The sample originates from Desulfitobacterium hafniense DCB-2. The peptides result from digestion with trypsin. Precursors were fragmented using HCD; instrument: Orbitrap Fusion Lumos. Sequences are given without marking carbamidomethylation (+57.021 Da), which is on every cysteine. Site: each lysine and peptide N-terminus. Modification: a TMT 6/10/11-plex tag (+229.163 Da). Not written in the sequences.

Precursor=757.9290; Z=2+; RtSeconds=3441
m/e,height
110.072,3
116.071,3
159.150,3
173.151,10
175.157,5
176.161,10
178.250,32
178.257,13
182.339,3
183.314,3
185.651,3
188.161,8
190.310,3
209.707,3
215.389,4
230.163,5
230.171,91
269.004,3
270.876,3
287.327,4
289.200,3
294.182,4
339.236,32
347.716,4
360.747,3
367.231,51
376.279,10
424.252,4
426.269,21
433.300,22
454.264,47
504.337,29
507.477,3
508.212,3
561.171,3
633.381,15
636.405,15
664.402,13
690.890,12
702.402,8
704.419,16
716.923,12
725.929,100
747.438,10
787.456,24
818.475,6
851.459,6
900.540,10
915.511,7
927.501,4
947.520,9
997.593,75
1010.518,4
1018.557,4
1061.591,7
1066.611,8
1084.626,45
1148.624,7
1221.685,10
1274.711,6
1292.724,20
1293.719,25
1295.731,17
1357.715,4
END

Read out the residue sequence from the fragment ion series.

Given a precursor m/z of 757.9290 and a charge of 2+, the neutral mass equals 1513.843 Da.

y series (read from the C-terminus; start 19.018, water plus a proton):
y1 376.279: +357.261 = K(+229.16)
y2 433.300: +57.021 = G
y3 504.337: +71.037 = A
y4 633.381: +129.044 = E
y5 704.419: +71.038 = A
y6 851.459: +147.040 = M(+15.99)
y8 1061.591: +210.132 = a gap (could be L/I + P, in either order)
y9 1148.624: +87.033 = S
Between the last y ion and the whole peptide (MH+): 366.23 = H with the terminal +229.16

The b ions, taken from the N-terminus, build up from a proton (1.007):
b1 367.231: +366.224 = H with the terminal +229.16
b2 454.264: +87.033 = S
b4 664.402: +210.138 = a gap (could be L/I + P, in either order)

That gives HS<210.138>M(ox)AEAGK; these steps do not settle the rest.

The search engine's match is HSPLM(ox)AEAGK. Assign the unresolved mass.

210.138 Da is PL, whose residues add up to 210.137.
Peptide mass: 1513.833 Da (calculated).

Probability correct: 0.99
Interpreted peaks:
m/z 376.279: y1
m/z 433.300: y2
m/z 504.337: y3
m/z 633.381: y4
m/z 704.419: y5
m/z 851.459: y6
m/z 1061.591: y8
m/z 1148.624: y9
m/z 367.231: b1
m/z 454.264: b2
m/z 664.402: b4
m/z 787.456: y6-CH4SO
m/z 900.540: y7-CH4SO
m/z 947.520: y7-NH3
m/z 997.593: y8-CH4SO
m/z 1084.626: y9-CH4SO
m/z 747.438: b5-CH4SO
m/z 818.475: b6-CH4SO
m/z 1018.557: b8-CH4SO
m/z 339.236: a1
m/z 426.269: a2
m/z 636.405: a4
m/z 725.929: precursor-CH4SO++
m/z 110.072: imm(H)
m/z 230.171: intact tag